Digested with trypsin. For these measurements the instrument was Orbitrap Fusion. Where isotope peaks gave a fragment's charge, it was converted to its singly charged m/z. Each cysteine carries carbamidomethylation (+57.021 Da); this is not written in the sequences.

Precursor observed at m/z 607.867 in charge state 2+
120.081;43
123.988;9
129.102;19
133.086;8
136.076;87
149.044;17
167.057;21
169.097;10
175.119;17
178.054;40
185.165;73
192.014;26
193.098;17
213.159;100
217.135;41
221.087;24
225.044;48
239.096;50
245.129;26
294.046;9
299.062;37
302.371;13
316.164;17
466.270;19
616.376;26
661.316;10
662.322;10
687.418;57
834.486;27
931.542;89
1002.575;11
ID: VLAPFAGTIGIR
Chance of being right: 99%
Formula: C57H95N15O14; Calculated monoisotopic mass: 1213.7183 Da; Share of listed intensity explained: 56%; Bond coverage: 6 of 11; Observed mass: 1213.719 Da; Stretches of unproven order: V1-L2, G7-I11
Peak labels:
y1 175.119
y6 616.376
y7 687.418
y8 834.486
y9 931.542
y9^2 466.270
y10 1002.575
b2 213.159
a2 185.165
internal-AP 169.097
internal-PF-CO 217.135
internal-PF 245.129
internal-APF 316.164
imm(F) 120.081